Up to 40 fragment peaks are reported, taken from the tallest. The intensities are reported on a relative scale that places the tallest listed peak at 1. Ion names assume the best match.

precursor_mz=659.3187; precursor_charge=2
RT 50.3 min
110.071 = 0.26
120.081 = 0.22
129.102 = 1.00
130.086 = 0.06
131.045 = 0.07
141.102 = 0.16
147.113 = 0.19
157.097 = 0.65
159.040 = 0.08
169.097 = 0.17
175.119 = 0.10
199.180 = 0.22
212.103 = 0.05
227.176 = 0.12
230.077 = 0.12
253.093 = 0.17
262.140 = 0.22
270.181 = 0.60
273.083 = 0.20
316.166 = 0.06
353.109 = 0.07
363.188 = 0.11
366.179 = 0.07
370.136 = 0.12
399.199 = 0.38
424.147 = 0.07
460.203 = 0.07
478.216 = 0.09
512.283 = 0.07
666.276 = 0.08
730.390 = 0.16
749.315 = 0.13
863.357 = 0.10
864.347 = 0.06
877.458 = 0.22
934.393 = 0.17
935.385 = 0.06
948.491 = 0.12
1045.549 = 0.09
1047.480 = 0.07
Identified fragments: 147.11 = y1+, 262.14 = y2+, 399.20 = y3+, 512.28 = y4+, 730.39 = y6+, 877.46 = y7+, 948.49 = y8+, 1045.55 = y9+, 159.04 = b1+, 273.08 = b2+, 370.14 = b3+, 129.10 = y1-H2O+, 130.09 = y1-NH3+, 353.11 = b3-NH3+, 424.15 = b4-NH3+, 131.05 = a1+, 316.17 = int. PAF, 366.18 = int. FAF, 110.07 = imm(H), 120.08 = imm(F)
Possible sequences:
* [Carbamyl]-DNPAFAFLHDK (near certain, 99%)
Formula: C60H84N16O18 | Theoretical neutral mass: 1316.6150 Da | Precursor error: +6.0 ppm | Explained intensity: 53% | Bond coverage: 9 of 10 | Source protein: SURP and G-patch domain-containing protein 1 (SUGP1, Q8IWZ8) | Position in protein: 216-226 | Observed mass: 1316.623 Da | Order taken from the database: A6-F7

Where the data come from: This one is from Homo sapiens. The sample: clinical group: histologically normal; time: adult; material: CD4+ T cells; extract: basic reversed-phase peptide fractionation; method: basic reversed-phase fractionation, LTQ Orbitrap Velos; fraction: 11. The sample was digested using trypsin. The fragments were produced by HCD.